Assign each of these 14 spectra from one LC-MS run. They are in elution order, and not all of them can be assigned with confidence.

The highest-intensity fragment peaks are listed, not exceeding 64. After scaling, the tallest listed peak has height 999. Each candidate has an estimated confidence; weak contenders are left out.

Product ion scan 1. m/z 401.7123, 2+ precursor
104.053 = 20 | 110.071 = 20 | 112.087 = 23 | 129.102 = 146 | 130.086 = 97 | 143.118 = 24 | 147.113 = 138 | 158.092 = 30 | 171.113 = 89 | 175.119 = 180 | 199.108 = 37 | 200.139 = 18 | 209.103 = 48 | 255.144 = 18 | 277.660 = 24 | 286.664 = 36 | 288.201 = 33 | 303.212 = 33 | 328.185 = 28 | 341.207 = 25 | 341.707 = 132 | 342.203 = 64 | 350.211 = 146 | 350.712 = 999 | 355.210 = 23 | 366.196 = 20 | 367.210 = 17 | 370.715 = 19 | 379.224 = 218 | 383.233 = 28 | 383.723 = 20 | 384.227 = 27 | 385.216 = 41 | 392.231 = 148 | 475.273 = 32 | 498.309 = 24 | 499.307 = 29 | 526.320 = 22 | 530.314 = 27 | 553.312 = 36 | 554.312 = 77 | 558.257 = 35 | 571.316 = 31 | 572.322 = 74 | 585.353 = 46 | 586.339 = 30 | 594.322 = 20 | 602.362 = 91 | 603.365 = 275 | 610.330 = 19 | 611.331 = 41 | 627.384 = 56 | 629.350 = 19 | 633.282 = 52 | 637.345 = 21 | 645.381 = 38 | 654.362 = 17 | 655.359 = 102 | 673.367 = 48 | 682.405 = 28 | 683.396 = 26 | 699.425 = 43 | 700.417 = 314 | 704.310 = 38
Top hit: AHAYVNK
Confidence: 0.30
Interpreted peaks: 110.071 is imm H, 129.102 is y1-18, 130.086 is y1-17, 147.113 is y1, 209.103 is b2, 366.196 is y6^2+, 594.322 is y5

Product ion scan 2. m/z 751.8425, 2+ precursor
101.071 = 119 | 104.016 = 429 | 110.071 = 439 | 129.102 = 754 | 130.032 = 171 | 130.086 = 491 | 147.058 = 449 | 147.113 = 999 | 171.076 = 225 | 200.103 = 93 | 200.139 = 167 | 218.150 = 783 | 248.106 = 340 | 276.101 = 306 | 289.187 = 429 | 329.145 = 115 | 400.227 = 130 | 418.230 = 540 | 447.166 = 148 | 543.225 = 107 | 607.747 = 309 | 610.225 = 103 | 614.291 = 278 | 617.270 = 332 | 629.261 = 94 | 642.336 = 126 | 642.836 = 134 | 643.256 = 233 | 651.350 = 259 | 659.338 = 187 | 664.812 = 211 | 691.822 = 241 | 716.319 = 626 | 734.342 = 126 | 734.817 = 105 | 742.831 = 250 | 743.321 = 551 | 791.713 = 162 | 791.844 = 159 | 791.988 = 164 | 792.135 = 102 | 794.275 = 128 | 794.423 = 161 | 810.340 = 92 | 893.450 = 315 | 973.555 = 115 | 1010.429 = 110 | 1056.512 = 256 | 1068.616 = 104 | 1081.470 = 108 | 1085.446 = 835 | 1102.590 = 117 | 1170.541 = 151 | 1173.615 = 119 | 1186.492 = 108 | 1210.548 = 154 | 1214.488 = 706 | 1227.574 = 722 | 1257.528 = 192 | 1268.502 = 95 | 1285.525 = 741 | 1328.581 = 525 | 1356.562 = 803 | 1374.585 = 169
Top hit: C(pam)TGNYGRFDEAAK
Confidence: 0.90
Interpreted peaks: 129.102 is y1-18, 130.086 is y1-17, 147.058 is a1, 147.113 is y1, 200.139 is y2-18, 218.150 is y2, 248.106 is a2, 276.101 is b2, 289.187 is y3, 418.230 is y4, 447.166 is b4, 543.225 is b9^2+, 607.747 is b10^2+, 610.225 is b5, 614.291 is y11^2+, 664.812 is y12^2+, 742.831 is precursor-18^2+, 743.321 is precursor-17^2+, 893.450 is y8, 1056.512 is y9, 1085.446 is b9, 1186.492 is a10, 1210.548 is y11-17, 1214.488 is b10, 1227.574 is y11, 1257.528 is a11, 1268.502 is b11-17, 1285.525 is b11, 1356.562 is b12

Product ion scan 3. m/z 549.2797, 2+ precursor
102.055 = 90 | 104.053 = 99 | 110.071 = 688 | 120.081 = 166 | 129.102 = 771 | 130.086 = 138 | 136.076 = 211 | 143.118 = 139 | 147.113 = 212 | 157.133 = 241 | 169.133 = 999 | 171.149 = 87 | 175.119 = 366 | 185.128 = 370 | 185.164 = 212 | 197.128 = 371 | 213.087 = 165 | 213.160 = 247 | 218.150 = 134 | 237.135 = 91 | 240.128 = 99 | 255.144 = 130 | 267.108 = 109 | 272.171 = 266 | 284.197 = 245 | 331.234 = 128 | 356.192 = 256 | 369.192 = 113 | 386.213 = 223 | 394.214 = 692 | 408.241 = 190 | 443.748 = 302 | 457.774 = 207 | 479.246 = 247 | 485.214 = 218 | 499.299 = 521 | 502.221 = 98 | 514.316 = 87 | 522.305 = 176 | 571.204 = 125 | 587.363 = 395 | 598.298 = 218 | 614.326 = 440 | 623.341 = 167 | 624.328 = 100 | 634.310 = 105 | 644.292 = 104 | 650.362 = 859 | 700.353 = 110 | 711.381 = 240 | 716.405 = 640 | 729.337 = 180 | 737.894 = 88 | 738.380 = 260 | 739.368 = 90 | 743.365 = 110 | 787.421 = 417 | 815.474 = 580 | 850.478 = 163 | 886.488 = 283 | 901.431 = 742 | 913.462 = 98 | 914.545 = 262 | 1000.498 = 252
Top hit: PVYDYELAK
Confidence: 0.99
Interpreted peaks: 102.055 is imm E, 129.102 is y1-18, 130.086 is y1-17, 136.076 is imm Y, 147.113 is y1, 169.133 is a2, 197.128 is b2, 218.150 is y2, 331.234 is y3, 571.204 is int(YDYE), 623.341 is y5, 901.431 is y7, 1000.498 is y8

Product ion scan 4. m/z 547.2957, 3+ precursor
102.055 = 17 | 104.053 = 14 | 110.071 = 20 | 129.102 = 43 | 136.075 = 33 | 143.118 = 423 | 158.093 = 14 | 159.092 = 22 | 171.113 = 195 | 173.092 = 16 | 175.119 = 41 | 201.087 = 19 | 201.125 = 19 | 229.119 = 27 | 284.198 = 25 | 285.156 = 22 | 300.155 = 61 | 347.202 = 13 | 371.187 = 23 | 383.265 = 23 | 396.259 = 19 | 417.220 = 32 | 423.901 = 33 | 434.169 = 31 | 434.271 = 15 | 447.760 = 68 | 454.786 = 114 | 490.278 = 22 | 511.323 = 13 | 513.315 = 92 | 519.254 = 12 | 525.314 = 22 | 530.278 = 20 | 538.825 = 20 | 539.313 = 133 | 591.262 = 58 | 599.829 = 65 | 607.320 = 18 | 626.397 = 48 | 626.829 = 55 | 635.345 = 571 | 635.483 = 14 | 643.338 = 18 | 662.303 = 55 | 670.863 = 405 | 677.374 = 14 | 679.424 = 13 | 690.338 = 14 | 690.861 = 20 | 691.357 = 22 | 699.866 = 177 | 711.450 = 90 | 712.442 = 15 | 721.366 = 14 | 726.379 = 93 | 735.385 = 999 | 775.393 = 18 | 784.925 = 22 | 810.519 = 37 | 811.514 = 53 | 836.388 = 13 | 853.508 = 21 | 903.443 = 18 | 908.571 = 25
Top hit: AVEAPLRQLAC(pam)NAGR
Confidence: 0.90
Interpreted peaks: 102.055 is imm E, 143.118 is a2, 158.093 is y1-17, 171.113 is b2, 173.092 is int(EA-28), 175.119 is y1, 201.087 is int(EA), 201.125 is int(VE-28), 229.119 is int(VE), 300.155 is b3, 371.187 is b4, 417.220 is y4, 525.314 is b10^2+, 530.278 is y9^2+, 591.262 is y5, 626.829 is y11-17^2+, 635.345 is y11^2+, 662.303 is y6, 670.863 is y12^2+, 679.424 is int(PLRQLA), 726.379 is y13-18^2+, 735.385 is y13^2+, 775.393 is y7, 784.925 is y14^2+, 903.443 is y8

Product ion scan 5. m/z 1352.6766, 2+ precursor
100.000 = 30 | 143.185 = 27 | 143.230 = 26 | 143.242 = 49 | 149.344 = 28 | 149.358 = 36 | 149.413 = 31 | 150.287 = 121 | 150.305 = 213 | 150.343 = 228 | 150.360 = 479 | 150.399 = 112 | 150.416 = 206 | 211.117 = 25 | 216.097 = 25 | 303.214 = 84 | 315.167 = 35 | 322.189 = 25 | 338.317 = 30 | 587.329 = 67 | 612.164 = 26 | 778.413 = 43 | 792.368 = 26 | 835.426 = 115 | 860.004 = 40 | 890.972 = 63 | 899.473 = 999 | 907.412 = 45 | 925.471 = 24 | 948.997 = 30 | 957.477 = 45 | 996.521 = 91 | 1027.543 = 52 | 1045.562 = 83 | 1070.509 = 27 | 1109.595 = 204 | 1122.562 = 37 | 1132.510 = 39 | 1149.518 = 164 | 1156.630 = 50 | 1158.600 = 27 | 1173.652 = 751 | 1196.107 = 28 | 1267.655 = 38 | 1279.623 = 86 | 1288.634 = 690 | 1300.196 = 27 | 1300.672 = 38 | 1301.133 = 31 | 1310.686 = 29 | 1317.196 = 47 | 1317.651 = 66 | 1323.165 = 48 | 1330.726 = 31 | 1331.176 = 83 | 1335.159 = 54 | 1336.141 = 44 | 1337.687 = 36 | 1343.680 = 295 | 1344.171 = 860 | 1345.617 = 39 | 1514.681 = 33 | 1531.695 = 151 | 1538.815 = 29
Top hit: SQVFSTAADNQPAVDIRIC(pam)QGERK
Confidence: 0.35
Interpreted peaks: 216.097 is b2, 303.214 is y2, 315.167 is b3, 778.413 is y13^2+, 890.972 is y15-17^2+, 899.473 is y15^2+, 907.412 is b9, 957.477 is b18^2+, 1149.518 is b11, 1156.630 is y9-17, 1173.652 is y9, 1279.623 is b23^2+, 1343.680 is precursor-18^2+, 1344.171 is precursor-17^2+, 1514.681 is b15-17, 1531.695 is b15, 1538.815 is y13-17

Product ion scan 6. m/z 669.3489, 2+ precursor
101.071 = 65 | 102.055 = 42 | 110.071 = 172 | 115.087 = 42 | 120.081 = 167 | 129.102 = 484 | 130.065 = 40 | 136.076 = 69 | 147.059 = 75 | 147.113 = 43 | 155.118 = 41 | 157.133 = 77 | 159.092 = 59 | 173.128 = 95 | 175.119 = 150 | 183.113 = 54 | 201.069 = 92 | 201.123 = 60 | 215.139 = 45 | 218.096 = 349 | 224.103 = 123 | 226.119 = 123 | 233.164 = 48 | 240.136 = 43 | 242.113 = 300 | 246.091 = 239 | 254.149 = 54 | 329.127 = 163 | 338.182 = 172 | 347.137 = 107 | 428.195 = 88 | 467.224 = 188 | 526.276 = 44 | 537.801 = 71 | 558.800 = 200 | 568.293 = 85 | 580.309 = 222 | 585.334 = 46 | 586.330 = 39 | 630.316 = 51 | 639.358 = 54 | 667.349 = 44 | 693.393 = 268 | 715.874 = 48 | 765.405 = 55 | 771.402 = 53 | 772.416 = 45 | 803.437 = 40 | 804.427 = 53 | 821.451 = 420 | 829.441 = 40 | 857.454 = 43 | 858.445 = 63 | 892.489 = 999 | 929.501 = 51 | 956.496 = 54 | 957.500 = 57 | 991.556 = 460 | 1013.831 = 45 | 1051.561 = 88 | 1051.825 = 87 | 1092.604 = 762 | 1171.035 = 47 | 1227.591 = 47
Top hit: AC(pam)TVAQLIEYR
Confidence: 0.75
Interpreted peaks: 101.071 is imm Q, 102.055 is imm E, 136.076 is imm Y, 173.128 is int(TV-28), 175.119 is y1, 183.113 is int(TV-18), 201.123 is int(TV), 218.096 is a2, 246.091 is b2, 329.127 is b3-18, 338.182 is y2, 347.137 is b3, 428.195 is b4-18, 467.224 is y3, 537.801 is y9-18^2+, 580.309 is y4, 693.393 is y5, 803.437 is y6-18, 804.427 is y6-17, 821.451 is y6, 892.489 is y7, 991.556 is y8, 1092.604 is y9

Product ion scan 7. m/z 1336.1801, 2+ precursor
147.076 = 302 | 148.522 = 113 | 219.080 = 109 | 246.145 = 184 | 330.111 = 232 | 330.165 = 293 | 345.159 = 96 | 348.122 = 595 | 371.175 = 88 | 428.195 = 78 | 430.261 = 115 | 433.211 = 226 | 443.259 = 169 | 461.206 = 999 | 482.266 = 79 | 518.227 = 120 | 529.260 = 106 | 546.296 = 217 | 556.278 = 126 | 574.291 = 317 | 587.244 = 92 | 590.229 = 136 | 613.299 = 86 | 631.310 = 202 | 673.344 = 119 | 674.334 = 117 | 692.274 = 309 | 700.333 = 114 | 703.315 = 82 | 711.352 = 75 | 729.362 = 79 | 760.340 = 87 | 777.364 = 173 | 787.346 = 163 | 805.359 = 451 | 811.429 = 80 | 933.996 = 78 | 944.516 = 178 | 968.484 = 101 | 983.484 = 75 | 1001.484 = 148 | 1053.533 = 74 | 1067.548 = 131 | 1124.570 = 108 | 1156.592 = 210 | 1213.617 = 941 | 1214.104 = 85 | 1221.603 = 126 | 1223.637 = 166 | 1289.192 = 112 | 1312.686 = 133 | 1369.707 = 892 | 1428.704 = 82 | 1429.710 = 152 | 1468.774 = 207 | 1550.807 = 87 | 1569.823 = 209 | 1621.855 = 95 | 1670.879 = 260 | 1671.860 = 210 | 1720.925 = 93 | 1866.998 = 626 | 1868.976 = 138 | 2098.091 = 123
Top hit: MSELIGC(pam)PVTTVGVGPDREQTIAVQ
Confidence: 0.90
Interpreted peaks: 147.076 is y1, 219.080 is b2, 246.145 is y2, 330.111 is b3-18, 330.165 is int(SEL), 345.159 is int(IGC(pam)), 348.122 is b3, 371.175 is int(C(pam)PV), 428.195 is int(GC(pam)PV), 430.261 is y4, 433.211 is a4, 461.206 is b4, 546.296 is a5, 556.278 is b5-18, 574.291 is b5, 613.299 is b6-18, 631.310 is b6, 777.364 is a7, 787.346 is b7-18, 805.359 is b7, 933.996 is y18^2+, 944.516 is y8, 1001.484 is b9, 1156.592 is y10, 1213.617 is y11, 1312.686 is y12, 1369.707 is y13, 1468.774 is y14, 1569.823 is y15, 1670.879 is y16, 1866.998 is y18

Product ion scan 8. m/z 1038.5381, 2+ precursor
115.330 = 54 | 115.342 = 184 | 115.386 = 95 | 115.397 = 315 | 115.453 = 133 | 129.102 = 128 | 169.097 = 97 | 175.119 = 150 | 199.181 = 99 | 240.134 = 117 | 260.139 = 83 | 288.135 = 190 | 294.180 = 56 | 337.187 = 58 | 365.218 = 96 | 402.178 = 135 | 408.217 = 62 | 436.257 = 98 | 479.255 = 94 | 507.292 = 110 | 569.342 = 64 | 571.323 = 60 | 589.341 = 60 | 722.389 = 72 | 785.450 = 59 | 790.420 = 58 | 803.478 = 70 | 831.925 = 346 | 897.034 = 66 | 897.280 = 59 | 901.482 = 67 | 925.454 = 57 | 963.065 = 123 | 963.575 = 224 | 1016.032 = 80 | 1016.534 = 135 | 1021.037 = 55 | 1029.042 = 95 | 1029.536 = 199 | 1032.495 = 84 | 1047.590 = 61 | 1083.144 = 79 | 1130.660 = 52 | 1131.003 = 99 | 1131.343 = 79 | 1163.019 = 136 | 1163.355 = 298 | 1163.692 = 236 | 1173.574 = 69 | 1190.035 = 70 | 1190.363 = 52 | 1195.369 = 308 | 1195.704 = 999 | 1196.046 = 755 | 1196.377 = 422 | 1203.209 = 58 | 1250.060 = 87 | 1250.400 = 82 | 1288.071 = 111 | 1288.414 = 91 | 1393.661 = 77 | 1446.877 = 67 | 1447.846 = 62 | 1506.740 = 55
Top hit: LIADRLGYTFINTGAMYR at M+1
Confidence: 0.90
Interpreted peaks: 175.119 is y1, 199.181 is a2, 569.342 is b5, 831.925 is y14^2+, 925.454 is y8, 1029.042 is precursor-18^2+, 1029.536 is precursor-17^2+, 1173.574 is y10, 1393.661 is y12, 1506.740 is y13

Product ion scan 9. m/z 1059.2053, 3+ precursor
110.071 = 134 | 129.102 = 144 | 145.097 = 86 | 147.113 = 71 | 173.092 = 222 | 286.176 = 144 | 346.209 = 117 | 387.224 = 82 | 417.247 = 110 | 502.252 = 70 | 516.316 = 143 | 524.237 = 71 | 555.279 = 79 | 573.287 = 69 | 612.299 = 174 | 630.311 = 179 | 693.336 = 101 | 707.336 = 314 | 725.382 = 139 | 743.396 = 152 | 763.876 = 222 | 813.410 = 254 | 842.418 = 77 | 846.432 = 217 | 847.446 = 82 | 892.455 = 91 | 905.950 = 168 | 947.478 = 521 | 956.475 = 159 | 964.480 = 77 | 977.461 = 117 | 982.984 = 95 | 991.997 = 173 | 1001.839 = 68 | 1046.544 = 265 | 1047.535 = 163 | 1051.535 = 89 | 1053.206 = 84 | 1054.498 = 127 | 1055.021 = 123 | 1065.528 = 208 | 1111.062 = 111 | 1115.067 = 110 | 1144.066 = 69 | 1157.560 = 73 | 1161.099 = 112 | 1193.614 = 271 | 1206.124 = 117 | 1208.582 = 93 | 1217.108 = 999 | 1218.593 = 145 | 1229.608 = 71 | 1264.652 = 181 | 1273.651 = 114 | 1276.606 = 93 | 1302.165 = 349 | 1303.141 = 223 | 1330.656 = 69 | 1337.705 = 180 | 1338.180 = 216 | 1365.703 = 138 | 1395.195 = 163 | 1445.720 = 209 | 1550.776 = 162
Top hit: TALTDAGLPDIGEHLVGQTAFVTGASDVAGAAK + a sodium ion in place of a proton (+21.982 Da) (site open)
Confidence: 0.90
Interpreted peaks: 110.071 is imm H, 129.102 is y1-18, 145.097 is y3^2+, 147.113 is y1, 173.092 is b2, 286.176 is b3, 346.209 is y4, 387.224 is b4, 417.247 is y5, 502.252 is b5, 516.316 is y6, 555.279 is b6-18, 573.287 is b6, 612.299 is b7-18, 630.311 is b7, 707.336 is b14^2+, 725.382 is b8-18, 743.396 is b8, 763.876 is b15^2+, 813.410 is b16^2+, 846.432 is y10, 905.950 is b18^2+, 947.478 is y11, 956.475 is b19^2+, 977.461 is b10, 982.984 is b20-18^2+, 991.997 is b20^2+, 1001.839 is y31^3+, 1046.544 is y12, 1053.206 is precursor-18^3+, 1065.528 is b21^2+, 1115.067 is b22^2+, 1193.614 is y13, 1208.582 is y25-17^2+, 1217.108 is y25^2+, 1229.608 is b25^2+, 1264.652 is y14, 1273.651 is y26^2+, 1276.606 is b13, 1302.165 is y27^2+, 1330.656 is b27^2+, 1365.703 is y15, 1395.195 is y29^2+, 1445.720 is y30^2+, 1550.776 is y17

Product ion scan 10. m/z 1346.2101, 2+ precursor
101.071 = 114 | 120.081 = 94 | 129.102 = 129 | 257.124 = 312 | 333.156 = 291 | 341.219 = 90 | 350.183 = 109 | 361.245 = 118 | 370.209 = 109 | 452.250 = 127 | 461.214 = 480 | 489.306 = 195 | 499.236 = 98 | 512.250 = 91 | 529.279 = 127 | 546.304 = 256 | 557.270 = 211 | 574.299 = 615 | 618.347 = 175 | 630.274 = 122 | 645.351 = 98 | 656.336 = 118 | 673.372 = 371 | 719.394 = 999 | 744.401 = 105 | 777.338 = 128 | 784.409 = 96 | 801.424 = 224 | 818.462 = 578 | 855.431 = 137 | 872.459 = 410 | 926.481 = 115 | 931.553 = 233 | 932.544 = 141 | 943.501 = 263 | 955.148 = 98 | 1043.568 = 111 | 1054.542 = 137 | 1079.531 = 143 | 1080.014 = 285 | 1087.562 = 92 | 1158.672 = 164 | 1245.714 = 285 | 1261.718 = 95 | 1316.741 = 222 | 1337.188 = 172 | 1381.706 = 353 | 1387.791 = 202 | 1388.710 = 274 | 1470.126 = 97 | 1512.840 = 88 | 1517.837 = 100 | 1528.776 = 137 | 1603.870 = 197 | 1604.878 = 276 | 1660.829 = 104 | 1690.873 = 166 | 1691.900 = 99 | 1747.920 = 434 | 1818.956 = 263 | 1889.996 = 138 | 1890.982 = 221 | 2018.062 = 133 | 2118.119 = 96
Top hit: GFQQIVQAAGSSEAASNLLVTEQLTK at M+1
Confidence: 0.99
Interpreted peaks: 101.071 is imm Q, 120.081 is imm F, 129.102 is y1-18, 257.124 is int(QQ), 333.156 is b3, 341.219 is int(QIV), 361.245 is y3, 370.209 is int(QQI), 461.214 is b4, 489.306 is y4, 546.304 is a5, 557.270 is b5-17, 574.299 is b5, 618.347 is y5, 656.336 is b6-17, 673.372 is b6, 719.394 is y6, 784.409 is b7-17, 801.424 is b7, 818.462 is y7, 855.431 is b8-17, 872.459 is b8, 926.481 is b9-17, 931.553 is y8, 943.501 is b9, 1087.562 is b11, 1158.672 is y10, 1245.714 is y11, 1316.741 is y12, 1337.188 is precursor-17^2+, 1387.791 is y13, 1603.870 is y15, 1604.878 is y15 isotope, 1690.873 is y16, 1747.920 is y17, 1818.956 is y18, 1889.996 is y19, 2018.062 is y20

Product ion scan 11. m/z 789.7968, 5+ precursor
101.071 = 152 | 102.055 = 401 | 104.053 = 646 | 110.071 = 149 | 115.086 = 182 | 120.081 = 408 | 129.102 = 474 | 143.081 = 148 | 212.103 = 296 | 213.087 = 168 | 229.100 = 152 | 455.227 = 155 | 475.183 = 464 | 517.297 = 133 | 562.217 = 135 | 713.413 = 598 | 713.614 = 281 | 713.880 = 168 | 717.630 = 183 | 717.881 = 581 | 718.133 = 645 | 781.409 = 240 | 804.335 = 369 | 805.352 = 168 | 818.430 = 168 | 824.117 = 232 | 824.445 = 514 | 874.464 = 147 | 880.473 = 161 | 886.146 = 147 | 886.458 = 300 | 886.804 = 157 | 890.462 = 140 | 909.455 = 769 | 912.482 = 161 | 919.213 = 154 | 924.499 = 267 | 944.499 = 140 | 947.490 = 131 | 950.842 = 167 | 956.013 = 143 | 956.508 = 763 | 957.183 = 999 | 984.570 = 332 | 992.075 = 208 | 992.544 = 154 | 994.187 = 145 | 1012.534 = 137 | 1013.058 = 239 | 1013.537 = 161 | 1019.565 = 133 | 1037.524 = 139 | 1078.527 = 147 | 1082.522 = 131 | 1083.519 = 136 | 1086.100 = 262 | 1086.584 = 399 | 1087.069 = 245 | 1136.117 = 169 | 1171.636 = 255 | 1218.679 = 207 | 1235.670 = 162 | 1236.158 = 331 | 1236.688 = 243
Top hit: AAMPDFDSLEPNSVEAVFLSHSHLDHLGTLPVLQEK at M+1
Confidence: 0.75
Could also be: AAMPDFDSLEPN(deam)SVEAVFLSHSHLDHLGTLPVLQEK - 0.15
Interpreted peaks for the leading candidate: 101.071 is imm Q, 102.055 is imm E, 104.053 is imm M, 110.071 is imm H, 115.086 is a2, 120.081 is imm F, 129.102 is y1-18, 143.081 is b2, 475.183 is int(PDFD), 517.297 is y4, 562.217 is int(PDFDS), 713.413 is y6, 824.117 is y22^3+, 824.445 is y22^3+ isotope, 886.146 is y24^3+, 912.482 is y16^2+, 947.490 is y17-17^2+, 956.013 is y17^2+, 956.508 is y26^3+, 984.570 is y9, 1012.534 is y18^2+, 1086.100 is y19^2+, 1235.670 is y22^2+

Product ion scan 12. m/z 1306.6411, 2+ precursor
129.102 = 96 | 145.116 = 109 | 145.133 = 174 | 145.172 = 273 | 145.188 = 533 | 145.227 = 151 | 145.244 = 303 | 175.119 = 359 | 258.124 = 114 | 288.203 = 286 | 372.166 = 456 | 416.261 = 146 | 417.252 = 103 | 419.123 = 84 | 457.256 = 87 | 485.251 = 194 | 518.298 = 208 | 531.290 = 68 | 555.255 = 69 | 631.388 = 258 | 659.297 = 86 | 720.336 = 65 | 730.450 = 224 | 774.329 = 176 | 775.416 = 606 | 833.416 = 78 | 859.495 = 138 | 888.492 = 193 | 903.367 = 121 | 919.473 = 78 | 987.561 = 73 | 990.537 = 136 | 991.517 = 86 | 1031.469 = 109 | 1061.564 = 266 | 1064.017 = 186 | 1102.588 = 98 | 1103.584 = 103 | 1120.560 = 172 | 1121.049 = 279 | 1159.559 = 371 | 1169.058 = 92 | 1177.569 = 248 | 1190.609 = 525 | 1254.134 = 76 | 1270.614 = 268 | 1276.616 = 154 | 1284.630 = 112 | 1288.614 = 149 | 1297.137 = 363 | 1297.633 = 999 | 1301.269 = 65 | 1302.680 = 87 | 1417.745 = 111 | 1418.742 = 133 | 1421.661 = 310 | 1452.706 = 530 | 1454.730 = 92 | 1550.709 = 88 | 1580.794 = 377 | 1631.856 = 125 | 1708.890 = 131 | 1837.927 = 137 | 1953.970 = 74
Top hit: GSAQAFSAIM(ox)GGVDSIDVLPFDAAVR at M+2
Confidence: 0.90
Interpreted peaks: 175.119 is y1, 416.261 is y4, 531.290 is y5, 720.336 is b8, 775.416 is y7, 833.416 is b9, 888.492 is y8, 987.561 is y9, 1102.588 is y10, 1103.584 is y10 isotope, 1297.137 is precursor-17^2+, 1297.633 is precursor-17^2+ isotope, 1417.745 is y13, 1418.742 is y13 isotope

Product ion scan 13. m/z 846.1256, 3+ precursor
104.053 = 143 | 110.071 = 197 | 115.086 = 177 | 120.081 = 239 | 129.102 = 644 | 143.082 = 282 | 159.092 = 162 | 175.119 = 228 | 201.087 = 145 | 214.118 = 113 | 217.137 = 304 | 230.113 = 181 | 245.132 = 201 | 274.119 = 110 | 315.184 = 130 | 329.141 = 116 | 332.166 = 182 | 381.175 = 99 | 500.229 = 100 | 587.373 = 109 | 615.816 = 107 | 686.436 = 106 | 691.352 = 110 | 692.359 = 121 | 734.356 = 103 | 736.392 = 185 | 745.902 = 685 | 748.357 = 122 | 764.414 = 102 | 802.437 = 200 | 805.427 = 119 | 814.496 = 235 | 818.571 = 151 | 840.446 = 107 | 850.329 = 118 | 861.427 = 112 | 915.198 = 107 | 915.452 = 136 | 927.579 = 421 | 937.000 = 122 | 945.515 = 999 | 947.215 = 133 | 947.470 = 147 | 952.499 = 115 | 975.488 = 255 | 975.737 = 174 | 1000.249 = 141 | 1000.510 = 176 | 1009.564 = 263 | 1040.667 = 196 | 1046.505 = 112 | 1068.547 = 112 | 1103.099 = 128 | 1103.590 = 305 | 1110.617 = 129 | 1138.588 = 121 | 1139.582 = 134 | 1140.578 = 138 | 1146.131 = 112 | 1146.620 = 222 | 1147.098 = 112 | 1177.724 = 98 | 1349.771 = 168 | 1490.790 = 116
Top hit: MLSWKPSNEIGDHLLQVWLLR at M+1
Confidence: 0.99
Interpreted peaks: 104.053 is imm M, 110.071 is imm H, 159.092 is imm W, 175.119 is y1, 217.137 is a2, 245.132 is b2, 332.166 is b3, 500.229 is b4-18, 587.373 is y4, 686.436 is y5, 748.357 is b13^2+, 764.414 is y19^3+, 814.496 is y6, 927.579 is y7, 937.000 is y16-17^2+, 945.515 is y16^2+, 1009.564 is y17^2+, 1040.667 is y8, 1146.131 is y19^2+, 1177.724 is y9, 1349.771 is y11

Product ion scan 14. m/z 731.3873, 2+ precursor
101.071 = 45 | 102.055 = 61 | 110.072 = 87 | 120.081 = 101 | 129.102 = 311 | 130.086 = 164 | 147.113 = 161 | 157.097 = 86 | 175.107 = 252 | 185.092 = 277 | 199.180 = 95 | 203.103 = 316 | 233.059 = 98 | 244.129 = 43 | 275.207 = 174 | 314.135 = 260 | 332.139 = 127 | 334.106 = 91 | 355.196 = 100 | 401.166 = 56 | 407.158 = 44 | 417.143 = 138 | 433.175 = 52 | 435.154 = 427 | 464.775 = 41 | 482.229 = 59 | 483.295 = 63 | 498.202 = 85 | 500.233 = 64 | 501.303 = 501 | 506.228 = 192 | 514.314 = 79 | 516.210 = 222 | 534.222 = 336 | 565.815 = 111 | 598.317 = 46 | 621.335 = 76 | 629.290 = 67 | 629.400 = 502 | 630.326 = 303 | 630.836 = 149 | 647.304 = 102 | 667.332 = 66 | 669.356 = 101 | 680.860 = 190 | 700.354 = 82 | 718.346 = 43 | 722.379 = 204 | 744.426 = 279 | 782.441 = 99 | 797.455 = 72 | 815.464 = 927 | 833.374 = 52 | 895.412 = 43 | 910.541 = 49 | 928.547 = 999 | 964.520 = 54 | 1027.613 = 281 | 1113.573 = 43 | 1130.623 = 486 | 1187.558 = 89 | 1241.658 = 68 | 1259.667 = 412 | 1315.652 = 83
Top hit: TTECVIADKPEKK
Confidence: 0.99
Interpreted peaks: 102.055 is imm E, 129.102 is y1-18, 130.086 is y1-17, 147.113 is y1, 175.107 is a2, 185.092 is b2-18, 203.103 is b2, 233.059 is int(EC), 244.129 is int(DK), 275.207 is y2, 314.135 is b3-18, 334.106 is int(TEC), 355.196 is int(KPE), 407.158 is a4, 417.143 is b4-18, 433.175 is int(TECV), 435.154 is b4, 464.775 is y8^2+, 483.295 is y4-18, 501.303 is y4, 506.228 is a5, 514.314 is y9^2+, 516.210 is b5-18, 534.222 is b5, 565.815 is y10^2+, 621.335 is y11-18^2+, 629.290 is b6-18, 629.400 is y5, 647.304 is b6, 680.860 is y12^2+, 718.346 is b7, 722.379 is precursor-18^2+, 744.426 is y6, 797.455 is y7-18, 815.464 is y7, 833.374 is b8, 910.541 is y8-18, 928.547 is y8, 1027.613 is y9, 1130.623 is y10, 1187.558 is b11, 1241.658 is y11-18, 1259.667 is y11, 1315.652 is b12

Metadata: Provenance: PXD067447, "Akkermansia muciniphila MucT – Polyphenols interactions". The biological material was derived from Akkermansia muciniphila ATCC BAA-835. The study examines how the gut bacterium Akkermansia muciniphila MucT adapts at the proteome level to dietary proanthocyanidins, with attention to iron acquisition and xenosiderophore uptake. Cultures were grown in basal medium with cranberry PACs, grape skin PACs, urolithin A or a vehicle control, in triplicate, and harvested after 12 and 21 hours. Proteolysis was carried out with trypsin. Note that the data were acquired on Orbitrap Exploris 480 with HCD fragmentation.